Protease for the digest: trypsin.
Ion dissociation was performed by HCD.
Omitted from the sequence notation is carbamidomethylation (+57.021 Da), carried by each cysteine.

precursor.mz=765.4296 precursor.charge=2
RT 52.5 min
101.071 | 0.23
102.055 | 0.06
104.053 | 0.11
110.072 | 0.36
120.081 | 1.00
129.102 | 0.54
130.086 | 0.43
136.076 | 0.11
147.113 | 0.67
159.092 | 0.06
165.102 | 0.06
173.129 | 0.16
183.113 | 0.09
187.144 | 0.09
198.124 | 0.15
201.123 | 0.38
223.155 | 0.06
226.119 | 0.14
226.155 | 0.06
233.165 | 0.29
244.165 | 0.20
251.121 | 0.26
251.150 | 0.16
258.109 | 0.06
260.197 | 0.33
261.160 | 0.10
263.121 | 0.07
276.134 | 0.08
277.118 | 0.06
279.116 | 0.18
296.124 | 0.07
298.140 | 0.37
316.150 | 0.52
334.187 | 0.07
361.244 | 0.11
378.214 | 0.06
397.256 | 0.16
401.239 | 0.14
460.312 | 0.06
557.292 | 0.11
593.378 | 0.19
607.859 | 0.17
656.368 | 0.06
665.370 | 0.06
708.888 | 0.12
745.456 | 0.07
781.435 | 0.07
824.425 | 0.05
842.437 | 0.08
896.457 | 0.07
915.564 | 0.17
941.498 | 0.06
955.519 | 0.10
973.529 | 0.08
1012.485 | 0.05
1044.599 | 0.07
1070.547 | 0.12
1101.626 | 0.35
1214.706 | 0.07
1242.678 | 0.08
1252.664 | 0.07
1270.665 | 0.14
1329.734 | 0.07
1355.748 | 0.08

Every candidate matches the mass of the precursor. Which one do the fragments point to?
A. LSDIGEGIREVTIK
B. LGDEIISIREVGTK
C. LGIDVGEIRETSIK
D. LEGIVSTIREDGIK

It's A: LSDIGEGIREVTIK. How many b and y ions does each candidate match? 18 for A, 2 for B, 4 for C and 4 for D.

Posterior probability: 99%
Matched peaks: 102.06 -> immonium E, 129.10 -> y1-H2O, 130.09 -> y1-NH3, 147.11 -> y1, 173.13 -> a2, 183.11 -> b2-H2O, 201.12 -> b2, 260.20 -> y2, 298.14 -> b3-H2O, 316.15 -> b3, 361.24 -> y3, 460.31 -> y4, 607.86 -> y11++, 656.37 -> y12-H2O++, 665.37 -> y12++, 708.89 -> y13++, 745.46 -> y6, 915.56 -> y8, 941.50 -> b9, 1044.60 -> y9, 1070.55 -> b10, 1101.63 -> y10, 1214.71 -> y11, 1270.67 -> b12, 1329.73 -> y12